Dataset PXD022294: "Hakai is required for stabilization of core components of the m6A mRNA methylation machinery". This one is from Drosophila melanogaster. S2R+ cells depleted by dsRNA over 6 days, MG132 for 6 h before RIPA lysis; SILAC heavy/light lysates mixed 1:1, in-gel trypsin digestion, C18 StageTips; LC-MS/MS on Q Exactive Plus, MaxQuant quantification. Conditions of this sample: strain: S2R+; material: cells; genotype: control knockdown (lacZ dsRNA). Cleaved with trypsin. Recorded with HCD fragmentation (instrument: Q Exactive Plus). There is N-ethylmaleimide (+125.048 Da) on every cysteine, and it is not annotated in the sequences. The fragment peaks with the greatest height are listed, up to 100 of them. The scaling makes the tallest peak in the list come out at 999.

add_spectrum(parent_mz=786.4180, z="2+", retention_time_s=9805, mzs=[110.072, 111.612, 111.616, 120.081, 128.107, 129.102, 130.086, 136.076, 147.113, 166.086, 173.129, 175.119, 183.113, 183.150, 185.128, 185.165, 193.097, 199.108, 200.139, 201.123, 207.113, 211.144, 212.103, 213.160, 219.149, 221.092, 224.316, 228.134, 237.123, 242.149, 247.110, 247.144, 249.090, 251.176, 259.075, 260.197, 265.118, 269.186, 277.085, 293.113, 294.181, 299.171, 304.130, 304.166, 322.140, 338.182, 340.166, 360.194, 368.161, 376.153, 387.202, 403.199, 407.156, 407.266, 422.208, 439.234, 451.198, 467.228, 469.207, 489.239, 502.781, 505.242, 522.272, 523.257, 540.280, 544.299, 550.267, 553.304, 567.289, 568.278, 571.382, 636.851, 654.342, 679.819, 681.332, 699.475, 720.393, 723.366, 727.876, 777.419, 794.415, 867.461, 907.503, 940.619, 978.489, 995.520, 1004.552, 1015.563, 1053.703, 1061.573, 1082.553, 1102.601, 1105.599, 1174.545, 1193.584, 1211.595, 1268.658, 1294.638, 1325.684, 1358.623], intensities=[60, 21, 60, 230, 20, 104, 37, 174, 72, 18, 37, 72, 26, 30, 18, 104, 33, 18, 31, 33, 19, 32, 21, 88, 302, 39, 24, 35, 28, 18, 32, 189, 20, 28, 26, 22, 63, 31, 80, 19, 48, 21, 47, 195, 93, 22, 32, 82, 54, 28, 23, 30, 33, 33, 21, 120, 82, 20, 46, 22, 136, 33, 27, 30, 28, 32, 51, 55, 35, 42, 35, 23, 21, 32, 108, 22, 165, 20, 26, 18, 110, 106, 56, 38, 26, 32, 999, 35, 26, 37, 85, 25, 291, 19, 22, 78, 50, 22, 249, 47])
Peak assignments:
y(1)+: 175.119
y(2)+: 338.182
y(4)+: 567.289
y(5)+: 681.332
y(6)+: 794.415
y(7)+: 907.503
y(8)+: 1004.552
y(8)++: 502.781
y(9)+: 1105.599
y(9)++: 553.304
y(10)+: 1268.658
y(11)+: 1325.684
b(2)+: 247.144
b(3)+: 304.166
b(4)+: 467.228
b(5)+: 568.278
y(9)-H2O++: 544.299
y(11)-H2O++: 654.342
y(12)-H2O++: 727.876
b(5)-H2O+: 550.267
a(2)+: 219.149
a(4)+: 439.234
a(5)+: 540.280
internal-PL-CO: 183.150
internal-GY-CO: 193.097
internal-TP: 199.108
internal-LN-CO: 200.139
internal-PL: 211.144
internal-GY: 221.092
internal-LN: 228.134
internal-YT-CO: 237.123
internal-YT-H2O: 247.110
internal-YT: 265.118
internal-GYT-H2O: 304.130
internal-GYT: 322.140
internal-FGY: 368.161
internal-FGYT: 469.207
imm(F): 120.081
imm(Y): 136.076
Peptide matches:
  VFGYTPLLNTQYR, probability 99%
Mods: none
Elemental formula: C74H110N18O20
Calculated mass: 1570.8144 Da
Error: +4.5 ppm
Explained intensity: 63%
Protein's organism: Drosophila melanogaster
Residues whose order the peaks leave open: V1-F2, T10-Q11
Probably co-isolated: IVM(+15.99)ESQFPSELFK, charge 2, m/z 785.89; its peaks: y(1)+ 147.113, b(2)+ 213.160, y(2)+ 294.181, b(3)+ 360.194, y(3)+ 407.266, b(4)+ 489.239, y(6)+ 720.393, y(7)+ 867.461, y(8)+ 995.520, y(9)+ 1082.553, y(10)+ 1211.595, y(11)+ 1358.623